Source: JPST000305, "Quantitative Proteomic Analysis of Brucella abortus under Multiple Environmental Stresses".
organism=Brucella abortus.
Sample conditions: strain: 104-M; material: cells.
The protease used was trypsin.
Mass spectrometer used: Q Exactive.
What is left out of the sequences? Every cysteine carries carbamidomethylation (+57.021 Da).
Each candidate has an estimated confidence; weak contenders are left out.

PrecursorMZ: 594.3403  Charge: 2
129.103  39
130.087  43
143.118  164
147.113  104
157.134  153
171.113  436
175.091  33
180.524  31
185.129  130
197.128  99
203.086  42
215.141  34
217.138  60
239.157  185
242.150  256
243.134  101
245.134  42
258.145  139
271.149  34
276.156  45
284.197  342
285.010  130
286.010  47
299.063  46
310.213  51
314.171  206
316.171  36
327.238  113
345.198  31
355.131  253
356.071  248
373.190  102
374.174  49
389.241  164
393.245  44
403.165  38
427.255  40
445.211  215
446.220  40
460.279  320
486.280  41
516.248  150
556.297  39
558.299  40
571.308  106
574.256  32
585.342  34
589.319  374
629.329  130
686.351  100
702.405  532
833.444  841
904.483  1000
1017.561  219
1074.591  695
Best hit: IGLAMIEALEK (confidence 99%)
Modifications: none
Molecular formula: C53H94N12O16S
Precursor mass error: +2.4 ppm
Intensity explained: 79%
Bond coverage: 10 of 10
Protein: cysteine synthase (BAB1_1968, Q2YLV2)
Location: 64-74
Organism: Brucella abortus
Stretches of unproven order: none
Ions assigned: 129.103 (y1-H2O); 130.087 (y1-NH3); 143.118 (a2); 147.113 (y1); 157.134 (int LA-CO); 171.113 (b2); 175.091 (int AM-CO); 185.129 (int LA); 203.086 (int AM); 215.141 (int IE-CO); 217.138 (int MI-CO); 242.150 (int GLA); 243.134 (int IE); 245.134 (int MI); 258.145 (y2-H2O); 276.156 (y2); 284.197 (b3); 314.171 (int IEA); 316.171 (int LAM); 373.190 (int GLAM); 374.174 (int MIE); 389.241 (y3); 427.255 (int IEAL); 445.211 (int AMIE); 460.279 (y4); 486.280 (b5); 571.308 (y5-H2O); 589.319 (y5); 702.405 (y6); 833.444 (y7); 904.483 (y8); 1017.561 (y9); 1074.591 (y10)